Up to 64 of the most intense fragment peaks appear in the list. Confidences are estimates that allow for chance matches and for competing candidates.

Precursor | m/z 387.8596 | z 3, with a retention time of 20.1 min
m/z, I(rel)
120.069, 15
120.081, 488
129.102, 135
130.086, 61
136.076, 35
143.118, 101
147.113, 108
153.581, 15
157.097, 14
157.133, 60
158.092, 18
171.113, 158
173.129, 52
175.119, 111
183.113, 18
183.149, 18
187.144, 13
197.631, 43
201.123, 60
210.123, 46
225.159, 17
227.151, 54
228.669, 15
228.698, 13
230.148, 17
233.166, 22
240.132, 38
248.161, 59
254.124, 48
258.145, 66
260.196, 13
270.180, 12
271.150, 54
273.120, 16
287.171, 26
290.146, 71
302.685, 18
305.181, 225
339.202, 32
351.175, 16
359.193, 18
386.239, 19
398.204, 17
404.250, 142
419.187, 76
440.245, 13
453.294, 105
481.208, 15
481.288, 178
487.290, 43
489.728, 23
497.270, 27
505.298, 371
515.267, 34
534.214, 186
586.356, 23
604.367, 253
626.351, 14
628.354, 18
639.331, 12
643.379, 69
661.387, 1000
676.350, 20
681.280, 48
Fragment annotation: 175.12 = y1+ | 290.15 = y2+ | 419.19 = y3+ | 534.21 = y4+ | 681.28 = y5+ | 271.15 = b2+ | 481.29 = b4+ | 628.35 = b5+ | 158.09 = y1-NH3+ | 273.12 = y2-NH3+ | 254.12 = b2-NH3+ | 351.18 = b3-NH3+ | 453.29 = a4+ | 120.08 = immonium F
Proposed sequence: NRPIFDEDR
Estimated probability: 99%
Competing matches: none found
Elemental formula: C49H76N16O17
Mass error: -0.4 ppm
Precursor neutral mass: 1160.557 Da

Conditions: Cleavage enzyme: trypsin. Spectra were recorded on Q Exactive HF using HCD fragmentation.